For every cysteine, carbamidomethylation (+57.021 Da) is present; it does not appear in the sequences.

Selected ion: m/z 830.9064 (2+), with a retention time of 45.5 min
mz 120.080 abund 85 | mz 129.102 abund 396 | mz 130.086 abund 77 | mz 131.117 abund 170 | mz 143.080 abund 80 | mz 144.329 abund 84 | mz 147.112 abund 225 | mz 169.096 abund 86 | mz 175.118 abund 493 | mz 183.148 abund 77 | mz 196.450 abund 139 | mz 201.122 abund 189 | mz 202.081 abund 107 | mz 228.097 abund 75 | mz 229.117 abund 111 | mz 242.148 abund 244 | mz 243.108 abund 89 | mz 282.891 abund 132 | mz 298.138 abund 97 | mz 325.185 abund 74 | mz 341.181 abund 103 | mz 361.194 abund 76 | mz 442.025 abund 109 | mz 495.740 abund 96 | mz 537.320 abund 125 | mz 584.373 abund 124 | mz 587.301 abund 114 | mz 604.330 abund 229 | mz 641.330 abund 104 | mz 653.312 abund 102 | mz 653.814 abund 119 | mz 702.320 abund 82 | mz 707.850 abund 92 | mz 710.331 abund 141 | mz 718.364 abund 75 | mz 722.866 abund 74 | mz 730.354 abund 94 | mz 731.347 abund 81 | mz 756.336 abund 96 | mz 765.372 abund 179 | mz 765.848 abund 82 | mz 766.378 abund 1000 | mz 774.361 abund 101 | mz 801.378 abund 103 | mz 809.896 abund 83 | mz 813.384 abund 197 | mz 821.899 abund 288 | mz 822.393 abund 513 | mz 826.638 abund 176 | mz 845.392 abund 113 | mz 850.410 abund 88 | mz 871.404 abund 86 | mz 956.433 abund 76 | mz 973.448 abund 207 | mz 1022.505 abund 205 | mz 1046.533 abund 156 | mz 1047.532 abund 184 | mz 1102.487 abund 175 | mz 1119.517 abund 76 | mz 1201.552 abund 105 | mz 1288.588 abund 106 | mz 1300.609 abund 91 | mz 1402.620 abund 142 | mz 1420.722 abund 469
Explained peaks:
175.12  y1
361.19  y2
604.33  y4
495.74  y7^2
1119.52  y8
653.31  y10^2
710.33  y11^2
774.36  y12^2
242.15  b2
1300.61  b11
587.30  y4-17
845.39  y6-17
973.45  y7-17
1102.49  y8-17
1201.55  y9-17
1288.59  y10-17
1402.62  y11-17
765.85  y12-17^2
821.90  parent-18^2
822.39  parent-17^2
653.81  y10^2 M+1
Match: LQNSVEQEESRWR [near certain]
Modifications: none
Formula: C69H109N23O25
Theoretical neutral mass: 1659.7965 Da
Precursor mass error: +1.1 ppm
Cleavages seen: 8 of 12
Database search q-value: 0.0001
Protein match: Kinectin 1 (KTN1, A0A671USX8)
Position in protein: 1062-1074
Order not shown by the fragments: S4-V5, Q7-E9, S10-R11

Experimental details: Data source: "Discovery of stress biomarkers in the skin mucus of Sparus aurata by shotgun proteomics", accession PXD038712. The sample analysed here came from Sparus aurata. The sample: material: skin mucus; treatment: hypoxia. Protease: trypsin. Data were collected on Q Exactive.